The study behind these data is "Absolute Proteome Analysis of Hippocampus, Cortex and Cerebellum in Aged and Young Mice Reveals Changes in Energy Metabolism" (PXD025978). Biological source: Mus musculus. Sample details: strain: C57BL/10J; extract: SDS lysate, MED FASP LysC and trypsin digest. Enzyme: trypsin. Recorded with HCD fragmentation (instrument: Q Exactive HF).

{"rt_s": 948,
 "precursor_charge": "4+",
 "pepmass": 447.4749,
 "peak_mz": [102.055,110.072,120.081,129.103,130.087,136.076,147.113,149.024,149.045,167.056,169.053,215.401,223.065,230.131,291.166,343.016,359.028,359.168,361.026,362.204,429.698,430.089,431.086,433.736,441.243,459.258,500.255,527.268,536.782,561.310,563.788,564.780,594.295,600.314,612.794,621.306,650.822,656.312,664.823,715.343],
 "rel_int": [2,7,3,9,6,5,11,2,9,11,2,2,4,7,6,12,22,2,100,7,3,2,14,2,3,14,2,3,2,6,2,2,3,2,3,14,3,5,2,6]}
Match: DSRLQDQRQNSPAGSK 99%
Mods: none
Formula: C70H119N27O28
Monoisotopic mass: 1785.8718 Da
Precursor error: -0.7 ppm
Bond coverage: 9 of 15
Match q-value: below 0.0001
Source protein: Ataxin-2 (Atxn2, O70305)
Species: Mus musculus
Measured neutral mass: 1785.870 Da
Order not fixed by the main ion series: D1-R3, L4-Q5, Q7-R8, Q9-N10, G14-S15
Marked peaks: 129.103 y1-H2O; 130.087 y1-NH3; 147.113 y1; 230.131 y5++; 291.166 y3; 359.168 b3; 362.204 y4; 441.243 y5-H2O; 459.258 y5; 500.255 b8++; 527.268 QRQN internal; 536.782 y10++; 594.295 y11++; 600.314 b5; 612.794 b10-NH3++; 621.306 b10++; 656.312 b11-NH3++; 664.823 b11++; 715.343 b6